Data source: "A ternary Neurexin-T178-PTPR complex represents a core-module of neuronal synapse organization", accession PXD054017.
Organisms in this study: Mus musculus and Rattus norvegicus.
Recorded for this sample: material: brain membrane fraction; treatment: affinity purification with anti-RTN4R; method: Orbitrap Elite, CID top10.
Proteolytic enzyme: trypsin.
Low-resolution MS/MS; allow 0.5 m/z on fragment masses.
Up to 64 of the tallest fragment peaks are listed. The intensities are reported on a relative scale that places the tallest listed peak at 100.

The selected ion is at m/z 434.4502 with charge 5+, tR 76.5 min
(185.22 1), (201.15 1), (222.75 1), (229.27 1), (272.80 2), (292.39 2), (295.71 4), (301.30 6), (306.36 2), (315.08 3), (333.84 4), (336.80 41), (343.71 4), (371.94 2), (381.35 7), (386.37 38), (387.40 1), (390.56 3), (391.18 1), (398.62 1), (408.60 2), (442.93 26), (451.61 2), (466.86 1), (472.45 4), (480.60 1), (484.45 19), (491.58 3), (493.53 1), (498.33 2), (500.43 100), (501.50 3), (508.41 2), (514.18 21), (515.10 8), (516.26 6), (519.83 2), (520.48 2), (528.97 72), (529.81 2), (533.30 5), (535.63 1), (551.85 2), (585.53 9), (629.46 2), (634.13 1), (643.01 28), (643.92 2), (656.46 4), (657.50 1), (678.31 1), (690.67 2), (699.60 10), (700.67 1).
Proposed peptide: [Carbamidomethyl]-GHYTIGKEIIDLVLDRIR
How sure: 60%
Lower-ranked matches: GH[Carbamidomethyl]YTIGKEIIDLVLDRIR (confidence 10%)
Neutral mass: 2167.215 Da
Explained peaks, taking the likeliest candidate:
y8++: 500.43
b9++: 528.97
y5++: 336.80
y6++: 386.37
b11++: 643.01
y7++: 442.93
y13+++: 514.18
b12++: 699.60
b10++ or y15+++: 585.53
b6++: 343.71
b8++: 472.45
b9-H2O++: 519.83